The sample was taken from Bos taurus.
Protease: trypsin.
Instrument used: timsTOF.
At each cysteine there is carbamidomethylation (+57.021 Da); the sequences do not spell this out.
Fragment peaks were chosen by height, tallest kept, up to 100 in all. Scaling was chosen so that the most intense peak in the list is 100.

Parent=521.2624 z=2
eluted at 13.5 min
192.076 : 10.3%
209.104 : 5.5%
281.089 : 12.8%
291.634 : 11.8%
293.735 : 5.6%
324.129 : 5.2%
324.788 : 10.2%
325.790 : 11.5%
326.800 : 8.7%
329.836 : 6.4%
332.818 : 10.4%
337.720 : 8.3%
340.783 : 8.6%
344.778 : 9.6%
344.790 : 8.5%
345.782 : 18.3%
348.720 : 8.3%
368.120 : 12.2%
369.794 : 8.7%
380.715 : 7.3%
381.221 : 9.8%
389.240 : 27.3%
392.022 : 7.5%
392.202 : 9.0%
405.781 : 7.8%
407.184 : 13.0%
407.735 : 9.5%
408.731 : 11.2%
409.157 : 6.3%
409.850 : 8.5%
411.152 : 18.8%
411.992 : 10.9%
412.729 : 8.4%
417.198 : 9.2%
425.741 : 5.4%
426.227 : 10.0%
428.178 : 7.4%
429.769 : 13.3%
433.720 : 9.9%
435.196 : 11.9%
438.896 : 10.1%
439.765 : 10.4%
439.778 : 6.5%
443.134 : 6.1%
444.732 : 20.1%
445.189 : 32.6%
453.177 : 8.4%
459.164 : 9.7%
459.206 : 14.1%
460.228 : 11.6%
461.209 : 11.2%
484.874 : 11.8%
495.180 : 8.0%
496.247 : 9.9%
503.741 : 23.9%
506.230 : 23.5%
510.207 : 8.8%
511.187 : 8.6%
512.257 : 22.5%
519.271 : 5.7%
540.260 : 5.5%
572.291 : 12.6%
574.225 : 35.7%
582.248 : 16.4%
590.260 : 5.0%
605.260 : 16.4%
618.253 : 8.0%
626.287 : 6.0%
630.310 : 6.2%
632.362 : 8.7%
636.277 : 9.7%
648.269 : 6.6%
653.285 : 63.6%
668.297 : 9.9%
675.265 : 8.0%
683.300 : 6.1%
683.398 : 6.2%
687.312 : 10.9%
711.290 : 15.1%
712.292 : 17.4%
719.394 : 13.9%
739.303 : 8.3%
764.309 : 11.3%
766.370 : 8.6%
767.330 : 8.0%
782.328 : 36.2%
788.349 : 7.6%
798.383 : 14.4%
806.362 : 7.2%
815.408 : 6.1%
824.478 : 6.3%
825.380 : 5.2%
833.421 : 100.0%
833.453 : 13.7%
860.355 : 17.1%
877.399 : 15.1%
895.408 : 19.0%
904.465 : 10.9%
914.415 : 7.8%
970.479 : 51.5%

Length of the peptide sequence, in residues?
9 residues long.

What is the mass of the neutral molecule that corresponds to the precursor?
1040.510 Da, the result of (m/z minus 1.00728) times 2.

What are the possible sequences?
  AHDSLEELK: 0.99

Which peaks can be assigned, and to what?
y3 (389.240); y7 (833.421); y8 (970.479); b2 (209.104); b3 (324.129); b6 (653.285); b7 (782.328); b8 (895.408); y7-H2O (815.408); b5-H2O (506.230); b8-H2O (877.399); parent-H2O²⁺ (512.257); int. DSLE (445.189); int. SLEE (459.206)

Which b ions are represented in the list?
b2, b3, b6, b7 and b8.